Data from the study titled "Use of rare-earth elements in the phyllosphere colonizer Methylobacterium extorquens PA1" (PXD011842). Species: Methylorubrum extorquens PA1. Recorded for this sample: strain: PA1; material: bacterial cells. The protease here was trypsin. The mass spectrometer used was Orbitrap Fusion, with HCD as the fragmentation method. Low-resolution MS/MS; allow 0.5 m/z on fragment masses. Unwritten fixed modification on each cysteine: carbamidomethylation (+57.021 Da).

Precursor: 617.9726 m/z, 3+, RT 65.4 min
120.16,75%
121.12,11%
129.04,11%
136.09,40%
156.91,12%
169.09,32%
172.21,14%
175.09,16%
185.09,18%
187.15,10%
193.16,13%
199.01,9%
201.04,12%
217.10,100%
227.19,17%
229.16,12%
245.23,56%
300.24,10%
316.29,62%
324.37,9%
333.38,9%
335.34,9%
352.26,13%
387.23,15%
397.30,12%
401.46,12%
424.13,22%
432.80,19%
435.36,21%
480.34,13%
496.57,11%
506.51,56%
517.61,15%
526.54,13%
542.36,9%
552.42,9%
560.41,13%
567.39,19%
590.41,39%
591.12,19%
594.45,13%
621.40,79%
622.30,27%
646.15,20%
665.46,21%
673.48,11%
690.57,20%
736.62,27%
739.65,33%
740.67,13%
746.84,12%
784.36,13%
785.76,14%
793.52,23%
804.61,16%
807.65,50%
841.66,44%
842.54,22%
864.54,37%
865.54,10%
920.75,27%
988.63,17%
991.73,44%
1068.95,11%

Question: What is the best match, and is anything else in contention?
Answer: TIHQSPEAFGYDAFLR [99%]

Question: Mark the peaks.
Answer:
y1+ +R	175.09
y3+ +FL	435.36
y5+ +DA	621.40
y6+ +Y	784.36
y7+ +G	841.66
y8+ +F	988.63
b3+ +TIH	352.26
b4+ +Q	480.34
b5+ +S	567.39
b7+ +PE	793.52
b7++	397.30
b8+ +A	864.54
b8++	432.80
y4+ or b9++	506.51
imm F	120.16
imm Y	136.09
y5+ M+1	622.30
y7+ M+1	842.54
b8+ M+1	865.54

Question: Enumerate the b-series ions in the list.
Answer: b3, b4, b5, b7 and b8.

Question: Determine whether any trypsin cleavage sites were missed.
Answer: Zero.

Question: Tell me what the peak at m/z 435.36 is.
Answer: m/z 435.36 is identified as y3+, representing the last 3 residues (FLR), charge 1+.